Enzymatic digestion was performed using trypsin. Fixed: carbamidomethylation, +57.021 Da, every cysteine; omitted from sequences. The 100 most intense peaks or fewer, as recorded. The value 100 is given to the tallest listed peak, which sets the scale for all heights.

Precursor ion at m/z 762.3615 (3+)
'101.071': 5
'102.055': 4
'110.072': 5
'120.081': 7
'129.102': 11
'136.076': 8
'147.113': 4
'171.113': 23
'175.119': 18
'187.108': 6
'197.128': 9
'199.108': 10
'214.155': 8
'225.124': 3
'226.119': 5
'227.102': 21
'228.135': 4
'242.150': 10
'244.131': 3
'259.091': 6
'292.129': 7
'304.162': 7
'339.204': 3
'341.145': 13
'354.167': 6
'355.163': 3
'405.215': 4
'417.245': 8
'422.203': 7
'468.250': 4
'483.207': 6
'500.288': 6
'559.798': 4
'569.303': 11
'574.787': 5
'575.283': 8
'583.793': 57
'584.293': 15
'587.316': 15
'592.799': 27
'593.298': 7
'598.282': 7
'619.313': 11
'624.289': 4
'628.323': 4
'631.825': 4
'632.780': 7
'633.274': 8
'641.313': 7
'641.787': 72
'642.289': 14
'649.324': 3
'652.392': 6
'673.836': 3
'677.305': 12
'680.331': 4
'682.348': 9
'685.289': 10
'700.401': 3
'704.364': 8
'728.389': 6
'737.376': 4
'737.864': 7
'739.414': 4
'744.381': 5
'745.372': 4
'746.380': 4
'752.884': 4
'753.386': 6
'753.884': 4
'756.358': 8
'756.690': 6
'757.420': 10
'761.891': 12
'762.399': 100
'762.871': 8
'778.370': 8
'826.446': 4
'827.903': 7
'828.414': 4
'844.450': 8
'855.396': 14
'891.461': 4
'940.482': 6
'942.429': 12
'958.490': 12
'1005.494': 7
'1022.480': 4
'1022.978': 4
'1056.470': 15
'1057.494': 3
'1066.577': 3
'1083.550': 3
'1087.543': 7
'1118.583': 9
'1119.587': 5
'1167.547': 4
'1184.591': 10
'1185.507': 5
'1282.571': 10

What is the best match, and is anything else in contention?
QLEEMYQTGSLNLHNQSHR, firm, 99%

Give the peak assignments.
175.119,y1 +R
641.313,y5
778.370,y6 +H
891.461,y7 +L
1005.494,y8 +N
1118.583,y9 +L
559.798,y9++
631.825,y11++ +GS
682.348,y12++ +T
827.903,y14++ +YQ
1022.480,y17++ +EEM
242.150,b2 +QL
624.289,y5-NH3
673.836,y12-NH3++
737.376,y13-H2O++
737.864,y13-NH3++
225.124,b2-NH3
354.167,b3-NH3
483.207,b4-NH3
101.071,a1
214.155,a2
756.358,precursor-H2O+++
102.055,imm E
110.072,imm H
136.076,imm Y
756.690,precursor-H2O+++ iso1
1022.978,y17++ iso1
1119.587,y9 iso1

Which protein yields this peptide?
cAMP and cAMP-inhibited cGMP 3',5'-cyclic phosphodiesterase 10A (Pde10a, Q8CA95), residues 638 to 656; the same sequence is also encoded elsewhere (other genes: 1).